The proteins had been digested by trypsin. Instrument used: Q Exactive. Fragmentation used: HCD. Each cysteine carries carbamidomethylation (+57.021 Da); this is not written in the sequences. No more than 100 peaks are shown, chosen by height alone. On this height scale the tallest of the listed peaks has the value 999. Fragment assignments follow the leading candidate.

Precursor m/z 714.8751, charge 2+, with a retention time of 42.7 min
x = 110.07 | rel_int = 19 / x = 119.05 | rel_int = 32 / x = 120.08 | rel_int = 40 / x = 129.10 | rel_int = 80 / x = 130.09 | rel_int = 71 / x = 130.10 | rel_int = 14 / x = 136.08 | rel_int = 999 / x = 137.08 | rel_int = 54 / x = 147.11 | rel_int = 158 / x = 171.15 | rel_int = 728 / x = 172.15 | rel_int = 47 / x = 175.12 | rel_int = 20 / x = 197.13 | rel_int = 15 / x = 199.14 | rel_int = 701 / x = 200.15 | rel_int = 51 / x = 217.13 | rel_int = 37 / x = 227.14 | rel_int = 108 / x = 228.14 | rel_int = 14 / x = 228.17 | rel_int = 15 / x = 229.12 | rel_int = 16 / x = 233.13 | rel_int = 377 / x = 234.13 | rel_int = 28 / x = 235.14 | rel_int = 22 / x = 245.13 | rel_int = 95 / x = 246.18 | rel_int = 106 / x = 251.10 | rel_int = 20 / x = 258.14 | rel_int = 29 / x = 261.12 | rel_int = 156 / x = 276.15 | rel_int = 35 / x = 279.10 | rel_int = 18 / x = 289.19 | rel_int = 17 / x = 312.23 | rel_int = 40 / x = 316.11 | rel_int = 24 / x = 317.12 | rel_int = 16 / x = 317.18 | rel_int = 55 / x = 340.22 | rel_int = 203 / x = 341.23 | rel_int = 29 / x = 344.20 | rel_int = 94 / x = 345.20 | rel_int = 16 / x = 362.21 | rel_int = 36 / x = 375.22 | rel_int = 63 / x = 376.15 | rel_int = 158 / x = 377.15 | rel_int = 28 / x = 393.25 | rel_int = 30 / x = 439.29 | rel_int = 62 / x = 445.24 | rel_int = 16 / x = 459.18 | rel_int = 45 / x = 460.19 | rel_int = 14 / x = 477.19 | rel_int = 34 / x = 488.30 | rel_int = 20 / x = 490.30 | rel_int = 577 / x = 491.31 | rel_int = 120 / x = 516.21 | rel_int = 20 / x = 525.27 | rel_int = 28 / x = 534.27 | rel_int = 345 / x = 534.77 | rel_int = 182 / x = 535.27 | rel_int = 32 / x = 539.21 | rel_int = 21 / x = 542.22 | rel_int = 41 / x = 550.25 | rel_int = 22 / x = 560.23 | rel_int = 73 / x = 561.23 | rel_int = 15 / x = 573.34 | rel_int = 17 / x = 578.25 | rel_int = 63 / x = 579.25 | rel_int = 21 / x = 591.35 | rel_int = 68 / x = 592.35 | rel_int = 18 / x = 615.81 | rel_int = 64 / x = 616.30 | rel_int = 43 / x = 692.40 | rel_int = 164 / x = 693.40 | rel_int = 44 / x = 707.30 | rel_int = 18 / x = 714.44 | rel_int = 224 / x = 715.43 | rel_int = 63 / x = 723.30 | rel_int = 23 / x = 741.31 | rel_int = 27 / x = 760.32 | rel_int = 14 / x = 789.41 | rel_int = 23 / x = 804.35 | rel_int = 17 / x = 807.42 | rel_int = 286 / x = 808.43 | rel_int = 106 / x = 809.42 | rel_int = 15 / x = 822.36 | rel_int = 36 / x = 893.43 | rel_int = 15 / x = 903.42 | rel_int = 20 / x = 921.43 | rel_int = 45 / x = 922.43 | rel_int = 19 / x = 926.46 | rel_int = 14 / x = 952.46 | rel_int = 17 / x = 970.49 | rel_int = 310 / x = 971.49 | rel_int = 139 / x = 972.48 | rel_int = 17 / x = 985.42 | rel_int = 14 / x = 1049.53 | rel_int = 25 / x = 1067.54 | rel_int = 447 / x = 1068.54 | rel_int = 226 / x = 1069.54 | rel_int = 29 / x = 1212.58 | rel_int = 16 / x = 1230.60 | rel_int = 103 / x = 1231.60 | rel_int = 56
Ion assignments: 136.08 is Y immonium, 171.15 is a(2), 199.14 is b(2), 490.30 is y(4), 1067.54 is y(9), 233.13 is internal YP-CO, 534.27 is y(9) 2+, 970.49 is y(8), 807.42 is y(7), 1068.54 is y(9) iso1, 534.77 is y(9) 2+ iso1, 692.40 is y(6), 147.11 is y(1), 376.15 is internal PYD, 261.12 is internal YP, 971.49 is y(8) iso1, 491.31 is y(4) iso1, 246.18 is y(2), 808.43 is y(7) iso1, 1230.60 is y(10), 245.13 is internal PF, 344.20 is b(3)-H2O, 129.10 is y(1)-H2O, 130.09 is y(1)-NH3, 591.35 is y(5), 615.81 is y(10) 2+, 578.25 is internal PYDTT, 1231.60 is y(10) iso1, 137.08 is Y immonium iso1, 200.15 is b(2) iso1, 172.15 is a(2) iso1, 921.43 is b(8)-H2O, 693.40 is y(6) iso1, 616.30 is y(10) 2+ iso1, 120.08 is F immonium, 217.13 is internal PF-CO, 362.21 is b(3), 477.19 is internal PYDT, 535.27 is y(9) 2+ iso2, 393.25 is y(3), 1069.54 is y(9) iso2, 525.27 is y(9)-H2O 2+, 234.13 is internal YP-CO iso1, 377.15 is internal PYD iso1, 1049.53 is y(9)-H2O, 789.41 is y(7)-H2O, 539.21 is internal YPYD, 579.25 is internal PYDTT iso1, 251.10 is internal YD-CO, 922.43 is b(8)-H2O iso1, 592.35 is y(5) iso1, 279.10 is internal YD, 573.34 is y(5)-H2O, 445.24 is internal TPFV, 345.20 is b(3)-H2O iso1, 228.17 is y(2)-H2O, 130.10 is y(1)-H2O iso1
Possible identities:
1) VVYPYDTTPFVK, confident
Modified residues: none; Intensity explained: 83%; Bond coverage: 10 of 11; Observed mass: 1427.736 Da; Order not shown by the fragments: none